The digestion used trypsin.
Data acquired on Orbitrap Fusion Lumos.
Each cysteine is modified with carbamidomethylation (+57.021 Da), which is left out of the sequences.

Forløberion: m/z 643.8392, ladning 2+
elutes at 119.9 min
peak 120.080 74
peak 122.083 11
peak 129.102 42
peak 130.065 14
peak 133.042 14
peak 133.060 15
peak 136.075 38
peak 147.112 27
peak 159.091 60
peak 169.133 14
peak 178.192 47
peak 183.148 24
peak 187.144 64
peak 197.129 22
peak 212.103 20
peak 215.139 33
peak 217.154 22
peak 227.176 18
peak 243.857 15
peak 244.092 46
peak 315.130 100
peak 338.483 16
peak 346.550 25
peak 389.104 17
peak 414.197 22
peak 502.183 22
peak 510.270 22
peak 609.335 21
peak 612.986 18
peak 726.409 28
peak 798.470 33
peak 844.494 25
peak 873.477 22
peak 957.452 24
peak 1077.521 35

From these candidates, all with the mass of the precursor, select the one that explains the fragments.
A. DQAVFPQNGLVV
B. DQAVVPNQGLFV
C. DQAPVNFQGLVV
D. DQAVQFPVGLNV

(A)
The number of matched b and y ions is 7 for A, 4 for B, 4 for C and 4 for D.

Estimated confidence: very high
Ions assigned:
y_2: 217.154
y_7: 726.409
y_8: 873.477
b_2: 244.092
b_3: 315.130
b_4: 414.197
b_9: 957.452
internal PQNGLV: 609.335
imm(F): 120.080